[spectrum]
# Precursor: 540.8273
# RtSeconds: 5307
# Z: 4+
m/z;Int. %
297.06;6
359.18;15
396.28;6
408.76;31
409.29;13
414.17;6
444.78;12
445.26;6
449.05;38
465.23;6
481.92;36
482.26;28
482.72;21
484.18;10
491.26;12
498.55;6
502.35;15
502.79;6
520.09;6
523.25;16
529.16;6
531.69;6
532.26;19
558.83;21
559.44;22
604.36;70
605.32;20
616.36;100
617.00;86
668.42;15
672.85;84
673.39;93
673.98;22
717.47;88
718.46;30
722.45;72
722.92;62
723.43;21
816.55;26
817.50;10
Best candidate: [TMTpro]-ADLIVLDLDRPHLLPR
ID confidence: 0.99
Could also be: none
Mods: a TMTpro tag on the N-terminus; Calculated mass: 2159.2751 Da; Precursor error: +2.3 ppm; Share of listed intensity explained: 54%; Backbone bonds with an ion: 9 of 15; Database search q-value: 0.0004; Neutral mass: 2159.280 Da; Stretches of unproven order: A1-D2, R10-H12, L13-R16
Identified fragments: 444.78 [y7(2+)] | 449.05 [y11(3+)] | 482.26 [y12(3+)] | 491.26 [b2] | 498.55 [y4] | 502.35 [y8(2+)] | 558.83 [y9(2+)] | 604.36 [b3] | 605.32 [b3 M+1] | 616.36 [y10(2+)] | 672.85 [y11(2+)] | 717.47 [b4] | 718.46 [b4 M+1] | 722.45 [y12(2+)] | 816.55 [b5] | 817.50 [b5 M+1]

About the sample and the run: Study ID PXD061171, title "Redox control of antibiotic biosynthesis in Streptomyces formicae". Material from Streptomyces formicae was analysed. Sample details: material: whole-cell biomass; medium: SFM agar; time: 5 days growth. Digestion enzyme: trypsin. Precursors were fragmented using CID; instrument: Orbitrap Eclipse. Fragment tolerance: 0.5 m/z.